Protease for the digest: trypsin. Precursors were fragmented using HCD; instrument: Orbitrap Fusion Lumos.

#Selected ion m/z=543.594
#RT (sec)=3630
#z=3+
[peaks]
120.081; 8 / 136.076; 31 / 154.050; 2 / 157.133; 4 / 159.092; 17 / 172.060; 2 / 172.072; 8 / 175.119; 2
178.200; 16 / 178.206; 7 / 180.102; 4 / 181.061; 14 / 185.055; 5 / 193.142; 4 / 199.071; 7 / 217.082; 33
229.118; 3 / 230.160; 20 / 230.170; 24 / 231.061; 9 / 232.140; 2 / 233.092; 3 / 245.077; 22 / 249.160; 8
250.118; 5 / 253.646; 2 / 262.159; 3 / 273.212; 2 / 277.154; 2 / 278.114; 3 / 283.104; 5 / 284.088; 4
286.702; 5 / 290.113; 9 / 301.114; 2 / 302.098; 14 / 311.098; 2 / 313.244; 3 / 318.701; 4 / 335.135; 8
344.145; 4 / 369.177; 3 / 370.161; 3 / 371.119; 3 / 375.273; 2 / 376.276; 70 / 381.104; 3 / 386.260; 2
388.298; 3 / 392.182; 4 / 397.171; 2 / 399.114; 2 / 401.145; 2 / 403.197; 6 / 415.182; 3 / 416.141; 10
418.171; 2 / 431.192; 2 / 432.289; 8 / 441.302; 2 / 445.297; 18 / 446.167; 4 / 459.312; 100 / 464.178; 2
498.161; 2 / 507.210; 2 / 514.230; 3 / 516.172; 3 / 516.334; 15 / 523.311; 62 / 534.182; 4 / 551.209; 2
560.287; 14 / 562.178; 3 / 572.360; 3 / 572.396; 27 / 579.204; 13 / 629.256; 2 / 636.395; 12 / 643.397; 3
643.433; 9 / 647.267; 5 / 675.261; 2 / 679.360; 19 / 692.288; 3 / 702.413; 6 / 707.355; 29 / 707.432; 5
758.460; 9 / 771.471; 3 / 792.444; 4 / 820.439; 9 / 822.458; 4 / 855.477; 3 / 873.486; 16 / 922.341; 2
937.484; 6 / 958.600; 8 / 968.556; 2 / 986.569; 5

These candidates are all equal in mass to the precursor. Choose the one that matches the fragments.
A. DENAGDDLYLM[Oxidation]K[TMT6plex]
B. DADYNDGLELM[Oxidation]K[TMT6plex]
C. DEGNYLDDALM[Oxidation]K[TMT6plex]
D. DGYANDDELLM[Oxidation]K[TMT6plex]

Result: C, DEGNYLDDALM[Oxidation]K[TMT6plex].

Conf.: 99%
Annotation: 376.276 = y1; 523.311 = y2; 262.159 = y2++; 636.395 = y3; 318.701 = y3++; 707.432 = y4; 822.458 = y5; 937.484 = y6; 245.077 = b2; 302.098 = b3; 416.141 = b4; 579.204 = b5; 692.288 = b6; 922.341 = b8; 459.312 = y2-CH4SO; 230.160 = y2-CH4SO++; 253.646 = y2-NH3++; 572.396 = y3-CH4SO; 286.702 = y3-CH4SO++; 643.433 = y4-CH4SO; 758.460 = y5-CH4SO; 873.486 = y6-CH4SO; 986.569 = y7-CH4SO; 284.088 = b3-H2O; 399.114 = b4-NH3; 562.178 = b5-NH3; 675.261 = b6-NH3; 217.082 = a2; 551.209 = a5; 283.104 = internal EGN-H2O; 301.114 = internal EGN; 335.135 = internal GNY; 344.145 = internal LDD; 392.182 = internal YLD; 415.182 = internal LDDA; 464.178 = internal EGNY; 507.210 = internal YLDD; 136.076 = imm. Y; 230.170 = intact tag